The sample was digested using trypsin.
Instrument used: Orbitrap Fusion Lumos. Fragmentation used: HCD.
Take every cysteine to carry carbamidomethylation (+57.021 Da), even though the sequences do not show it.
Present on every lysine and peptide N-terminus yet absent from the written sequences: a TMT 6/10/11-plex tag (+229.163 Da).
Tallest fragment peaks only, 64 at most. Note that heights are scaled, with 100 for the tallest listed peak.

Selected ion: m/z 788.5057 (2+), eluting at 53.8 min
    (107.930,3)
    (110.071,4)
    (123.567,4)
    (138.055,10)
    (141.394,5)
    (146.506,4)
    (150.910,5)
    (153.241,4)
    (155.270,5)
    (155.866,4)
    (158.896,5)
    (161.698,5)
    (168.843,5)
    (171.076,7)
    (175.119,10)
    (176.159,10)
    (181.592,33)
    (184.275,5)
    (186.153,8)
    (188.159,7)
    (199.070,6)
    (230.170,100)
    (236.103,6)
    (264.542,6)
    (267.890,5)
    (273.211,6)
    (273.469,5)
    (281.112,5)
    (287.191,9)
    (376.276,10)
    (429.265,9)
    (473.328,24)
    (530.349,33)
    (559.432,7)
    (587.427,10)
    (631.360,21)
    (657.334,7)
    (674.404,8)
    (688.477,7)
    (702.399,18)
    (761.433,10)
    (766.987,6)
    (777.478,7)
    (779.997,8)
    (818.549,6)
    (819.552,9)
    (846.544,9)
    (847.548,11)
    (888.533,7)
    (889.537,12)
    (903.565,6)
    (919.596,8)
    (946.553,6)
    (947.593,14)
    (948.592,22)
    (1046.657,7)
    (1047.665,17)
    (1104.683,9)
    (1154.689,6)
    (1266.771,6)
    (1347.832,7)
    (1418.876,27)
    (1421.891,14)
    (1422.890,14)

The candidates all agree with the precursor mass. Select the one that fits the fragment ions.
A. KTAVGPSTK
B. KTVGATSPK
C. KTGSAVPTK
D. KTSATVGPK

Final answer: D, KTSATVGPK.

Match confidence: almost certain, 99%
What each peak is:
230.170	tag ion
376.276	y1
473.328	y2
530.349	y3
559.432	a1
587.427	b1
688.477	b2
779.997	parent-NH3^2+
818.549	a4
846.544	b4
888.533	y7
919.596	a5
947.593	b5
1046.657	b6